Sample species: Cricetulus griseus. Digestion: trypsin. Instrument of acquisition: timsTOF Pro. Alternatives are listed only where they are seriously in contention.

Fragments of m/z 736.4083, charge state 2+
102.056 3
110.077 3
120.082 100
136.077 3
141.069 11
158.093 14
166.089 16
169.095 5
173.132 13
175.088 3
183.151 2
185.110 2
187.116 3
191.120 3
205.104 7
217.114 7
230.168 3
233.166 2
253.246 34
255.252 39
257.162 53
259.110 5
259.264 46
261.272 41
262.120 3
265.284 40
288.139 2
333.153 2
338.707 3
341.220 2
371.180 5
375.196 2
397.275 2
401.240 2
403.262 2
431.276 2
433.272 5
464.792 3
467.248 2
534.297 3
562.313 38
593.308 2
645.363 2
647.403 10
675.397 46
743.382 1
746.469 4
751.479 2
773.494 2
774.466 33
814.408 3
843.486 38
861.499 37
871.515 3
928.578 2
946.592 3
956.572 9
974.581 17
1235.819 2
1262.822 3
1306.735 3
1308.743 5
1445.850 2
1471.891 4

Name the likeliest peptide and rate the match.
[TMTpro]-QEIVSLFNAF (0.99)

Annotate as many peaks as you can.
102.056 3 Imm-E
110.077 3 ?
120.082 100 Imm-F
136.077 3 ?
141.069 11 ?
158.093 14 ?
166.089 16 ?
169.095 5 ?
173.132 13 ?
175.088 3 ?
183.151 2 ?
185.110 2 ?
187.116 3 ?
191.120 3 ?
205.104 7 ?
217.114 7 ?
230.168 3 ?
233.166 2 ?
253.246 34 ?
255.252 39 ?
257.162 53 ?
259.110 5 ?
259.264 46 ?
261.272 41 ?
262.120 3 internal FN
265.284 40 ?
288.139 2 ?
333.153 2 y3-H2O
338.707 3 ?
341.220 2 ?
371.180 5 ?
375.196 2 ?
397.275 2 ?
401.240 2 ?
403.262 2 ?
431.276 2 ?
433.272 5 b1
464.792 3 ?
467.248 2 ?
534.297 3 ?
562.313 38 b2
593.308 2 ?
645.363 2 ?
647.403 10 a3
675.397 46 b3
743.382 1 ?
746.469 4 a4
751.479 2 ?
773.494 2 ?
774.466 33 b4
814.408 3 ?
843.486 38 b5-H2O
861.499 37 b5
871.515 3 ?
928.578 2 ?
946.592 3 a6
956.572 9 b6-H2O
974.581 17 b6
1235.819 2 ?
1262.822 3 ?
1306.735 3 b9
1308.743 5 ?
1445.850 2 ?
1471.891 4 ?

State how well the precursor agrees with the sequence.
Error in ppm: -1.5 (calculated m/z 736.4094).

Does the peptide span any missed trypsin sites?
No missed cleavages.

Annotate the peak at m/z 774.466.
m/z 774.466 corresponds to b4, i.e. the first 4 residues (QEIV), charge 1+.

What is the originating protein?
ERO1-like protein alpha (Ero1a, A0A8C2LW91), residues 437 to 446.